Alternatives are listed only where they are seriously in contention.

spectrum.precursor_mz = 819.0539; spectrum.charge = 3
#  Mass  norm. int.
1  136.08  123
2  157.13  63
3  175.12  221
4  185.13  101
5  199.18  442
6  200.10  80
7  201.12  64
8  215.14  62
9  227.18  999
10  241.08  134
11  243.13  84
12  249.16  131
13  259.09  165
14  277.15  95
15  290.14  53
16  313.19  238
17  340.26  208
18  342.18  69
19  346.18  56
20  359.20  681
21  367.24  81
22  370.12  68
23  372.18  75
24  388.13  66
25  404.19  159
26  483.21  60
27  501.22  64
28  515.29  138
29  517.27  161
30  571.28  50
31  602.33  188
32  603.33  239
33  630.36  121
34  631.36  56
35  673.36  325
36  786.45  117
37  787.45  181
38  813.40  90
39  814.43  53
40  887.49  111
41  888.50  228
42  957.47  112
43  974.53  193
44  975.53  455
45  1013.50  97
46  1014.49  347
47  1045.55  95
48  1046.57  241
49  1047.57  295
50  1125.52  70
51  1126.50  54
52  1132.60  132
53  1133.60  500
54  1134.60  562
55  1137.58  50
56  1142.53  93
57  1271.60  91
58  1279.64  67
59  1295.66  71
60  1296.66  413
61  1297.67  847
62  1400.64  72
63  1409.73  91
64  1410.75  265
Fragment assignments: 175.12 is y1 +R; 290.14 is y2 +D; 404.19 is y3 +N; 517.27 is y4 +I; 630.36 is y5 +L; 957.47 is y8 +N(-17.03)TE; 1014.49 is y9 +G; 1142.53 is y10 +Q; 1271.60 is y11 +E; 1400.64 is y12 +E; 185.13 is b2 +IA; 313.19 is b3 +Q; 813.40 is b7; 1125.52 is y10-NH3; 157.13 is a2
Likeliest peptide: IAQLEEELEEEQGN(-17.03)TELINDR
Confidence: 0.70
Observed mass: 2454.140 Da

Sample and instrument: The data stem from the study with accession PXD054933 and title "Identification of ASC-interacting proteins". Sample origin: Mus musculus. Experimental condition: material: bone marrow-derived macrophages; genotype: wild type; treatment: LPS plus ATP; dose: LPS 500 ng/mL, ATP 5 mM; extract: anti-ASC immunoprecipitation. The proteins underwent trypsin digestion. Fragment spectra were generated by HCD and measured on Q Exactive HF.